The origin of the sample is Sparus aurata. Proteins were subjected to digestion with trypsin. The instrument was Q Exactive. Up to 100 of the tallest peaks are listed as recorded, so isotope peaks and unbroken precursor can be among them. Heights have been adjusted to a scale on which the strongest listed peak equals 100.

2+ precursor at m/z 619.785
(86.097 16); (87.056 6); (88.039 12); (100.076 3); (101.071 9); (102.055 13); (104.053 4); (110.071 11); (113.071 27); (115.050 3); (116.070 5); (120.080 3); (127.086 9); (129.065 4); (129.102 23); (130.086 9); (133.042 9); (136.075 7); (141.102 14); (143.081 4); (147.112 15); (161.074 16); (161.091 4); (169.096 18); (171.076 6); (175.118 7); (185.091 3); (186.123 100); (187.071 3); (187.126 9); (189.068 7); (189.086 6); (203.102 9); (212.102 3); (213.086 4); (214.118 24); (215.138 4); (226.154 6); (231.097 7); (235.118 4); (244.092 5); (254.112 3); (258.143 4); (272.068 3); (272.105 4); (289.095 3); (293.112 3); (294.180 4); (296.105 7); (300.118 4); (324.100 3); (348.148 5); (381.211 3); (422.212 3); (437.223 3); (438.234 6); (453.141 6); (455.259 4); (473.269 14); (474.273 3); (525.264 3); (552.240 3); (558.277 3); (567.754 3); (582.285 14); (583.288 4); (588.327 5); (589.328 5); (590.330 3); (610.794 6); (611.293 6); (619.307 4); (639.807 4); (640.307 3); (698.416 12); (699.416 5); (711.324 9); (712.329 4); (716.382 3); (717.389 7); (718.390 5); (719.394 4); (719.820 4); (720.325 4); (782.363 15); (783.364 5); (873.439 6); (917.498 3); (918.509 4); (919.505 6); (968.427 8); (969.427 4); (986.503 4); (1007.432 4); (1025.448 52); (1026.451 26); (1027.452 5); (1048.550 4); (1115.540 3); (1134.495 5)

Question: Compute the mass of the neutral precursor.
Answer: The value is 1237.555 Da, the product of (m/z − 1.00728) and 2.

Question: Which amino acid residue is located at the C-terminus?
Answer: The residue is lysine (K).

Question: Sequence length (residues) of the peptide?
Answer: Residue count: 13.

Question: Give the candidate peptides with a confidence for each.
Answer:
- NVGGEAEGSGSFK, almost certain

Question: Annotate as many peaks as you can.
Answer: 87.056 (a1), 102.055 (imm E), 120.080 (imm F), 129.102 (y1-18), 130.086 (y1-17), 147.112 (y1), 186.123 (a2), 187.126 (a2+i), 214.118 (b2), 244.092 (int(GGE)), 254.112 (b3-17), 294.180 (y2), 381.211 (y3), 438.234 (y4), 525.264 (y5), 582.285 (y6), 583.288 (y6+i), 711.324 (y7), 712.329 (y7+i), 782.363 (y8), 783.364 (y8+i), 968.427 (y10), 969.427 (y10+i), 1007.432 (y11-18), 1025.448 (y11), 1026.451 (y11+i), 1027.452 (y11+2i)

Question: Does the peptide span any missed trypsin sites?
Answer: No missed sites.

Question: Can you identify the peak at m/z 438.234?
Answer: Peak at m/z 438.234, assigned y4: the last 4 residues (GSFK), charge 1+.

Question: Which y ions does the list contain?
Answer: y1, y2, y3, y4, y5, y6, y7, y8, y10 and y11.